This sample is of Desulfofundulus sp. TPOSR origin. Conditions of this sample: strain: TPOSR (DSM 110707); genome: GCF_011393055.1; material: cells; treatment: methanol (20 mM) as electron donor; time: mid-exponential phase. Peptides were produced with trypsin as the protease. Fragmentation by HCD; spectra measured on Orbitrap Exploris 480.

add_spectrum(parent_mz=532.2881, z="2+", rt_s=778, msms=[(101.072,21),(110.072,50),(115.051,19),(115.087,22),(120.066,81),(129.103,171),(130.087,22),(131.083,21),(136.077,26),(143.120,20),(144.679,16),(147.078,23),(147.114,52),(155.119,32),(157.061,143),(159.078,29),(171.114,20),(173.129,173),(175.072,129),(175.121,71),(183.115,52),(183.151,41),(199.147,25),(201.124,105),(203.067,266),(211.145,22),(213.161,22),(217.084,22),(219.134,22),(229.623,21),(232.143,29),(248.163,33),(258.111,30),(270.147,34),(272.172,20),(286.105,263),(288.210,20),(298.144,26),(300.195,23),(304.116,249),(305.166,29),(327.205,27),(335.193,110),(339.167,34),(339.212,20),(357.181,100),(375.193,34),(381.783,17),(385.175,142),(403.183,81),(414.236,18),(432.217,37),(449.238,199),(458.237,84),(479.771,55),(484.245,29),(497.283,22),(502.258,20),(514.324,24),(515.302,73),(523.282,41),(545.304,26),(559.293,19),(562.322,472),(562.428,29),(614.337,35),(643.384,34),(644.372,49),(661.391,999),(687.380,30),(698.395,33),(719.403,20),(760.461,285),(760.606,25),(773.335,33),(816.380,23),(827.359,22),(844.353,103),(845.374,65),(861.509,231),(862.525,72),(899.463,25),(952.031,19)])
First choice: SDTVVLNSTK (confident)
Modified residues: none | Chemical formula: C44H78N12O18 | Calculated mass: 1062.5557 Da | Precursor mass error: +5.6 ppm | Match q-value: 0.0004 | Neutral mass: 1062.562 Da
Peaks accounted for: 129.103 = y1-H2O, 130.087 = y1-NH3, 147.114 = y1, 173.129 = internal TV-CO, 175.072 = a2, 183.115 = internal TV-H2O, 199.147 = internal VV, 201.124 = internal TV, 203.067 = b2, 213.161 = internal VL, 217.084 = internal DT, 248.163 = y2, 286.105 = b3-H2O, 300.195 = internal TVV, 304.116 = b3, 327.205 = internal VLN, 335.193 = y3, 385.175 = b4-H2O, 403.183 = b4, 414.236 = internal VLNS, 449.238 = y4, 479.771 = y9-H2O++, 484.245 = b5-H2O, 502.258 = b5, 523.282 = prec-H2O++, 562.322 = y5, 643.384 = y6-H2O, 644.372 = y6-NH3, 661.391 = y6, 760.461 = y7, 861.509 = y8